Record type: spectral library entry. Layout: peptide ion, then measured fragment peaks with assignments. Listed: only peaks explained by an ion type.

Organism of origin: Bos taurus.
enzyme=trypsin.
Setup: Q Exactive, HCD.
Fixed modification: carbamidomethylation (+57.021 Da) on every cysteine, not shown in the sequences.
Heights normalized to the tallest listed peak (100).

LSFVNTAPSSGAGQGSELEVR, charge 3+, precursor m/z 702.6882
m=173.128 h=12.3 a2; m=175.119 h=19.1 y1; m=186.087 h=12.7 int(GAG); m=201.123 h=14.9 b2;
m=270.145 h=17.1 int(TAP); m=274.186 h=19.5 y2; m=403.229 h=12.0 y3; m=450.232 h=11.8 y8-H2O 2+;
m=516.314 h=12.2 y4; m=645.347 h=16.9 y5; m=678.320 h=15.3 y14-H2O 2+; m=687.339 h=40.6 y14 2+;
m=715.375 h=32.8 b7-H2O; m=716.362 h=19.5 b7-NH3; m=732.386 h=21.8 y6; m=789.414 h=100.0 y7;
m=900.446 h=11.3 b9-NH3; m=917.459 h=17.4 b9; m=974.487 h=54.3 y9; m=1102.541 h=11.8 y11
Probability: 99%

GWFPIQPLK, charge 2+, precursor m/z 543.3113
m=147.113 h=31.5 y1; m=216.114 h=35.7 a2; m=244.108 h=100.0 b2; m=339.203 h=16.7 int(PIQ);
m=348.225 h=40.9 y6 2+; m=357.247 h=35.8 y3; m=695.443 h=68.0 y6; m=842.516 h=30.6 y7
Probability: 95%

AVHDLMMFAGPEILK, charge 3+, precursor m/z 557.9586
m=147.113 h=66.5 y1; m=373.276 h=22.6 y3; m=536.283 h=52.0 b5; m=599.375 h=37.0 y5;
m=656.397 h=100.0 y6; m=667.322 h=94.7 b6; m=674.333 h=35.6 y12-NH3 2+; m=727.433 h=93.0 y7;
m=798.359 h=61.4 b7; m=874.498 h=36.8 y8
Probability: 99%

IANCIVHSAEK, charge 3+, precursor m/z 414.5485
m=147.113 h=100.0 y1; m=157.134 h=39.1 a2; m=185.128 h=17.7 b2; m=258.145 h=26.3 y2-H2O;
m=434.225 h=29.2 y4; m=472.235 h=21.4 y8 2+; m=529.256 h=17.0 y9 2+; m=564.779 h=51.5 y10 2+;
m=571.283 h=37.1 y5; m=670.353 h=60.2 y6; m=783.435 h=25.8 y7
Probability: 99%

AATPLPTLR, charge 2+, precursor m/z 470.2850
m=143.081 h=13.8 b2; m=158.092 h=6.4 y1-NH3; m=175.119 h=26.0 y1; m=244.130 h=15.1 b3;
m=294.181 h=15.9 int(TPL-H2O); m=312.192 h=5.1 int(TPL); m=348.723 h=14.9 y6 2+; m=390.242 h=30.6 y7-H2O 2+;
m=399.246 h=9.2 y7 2+; m=425.761 h=5.5 y8-H2O 2+; m=461.276 h=5.0 parent-H2O 2+; m=486.303 h=100.0 y4;
m=599.385 h=18.9 y5; m=696.441 h=82.3 y6; m=797.488 h=4.8 y7
Probability: 99%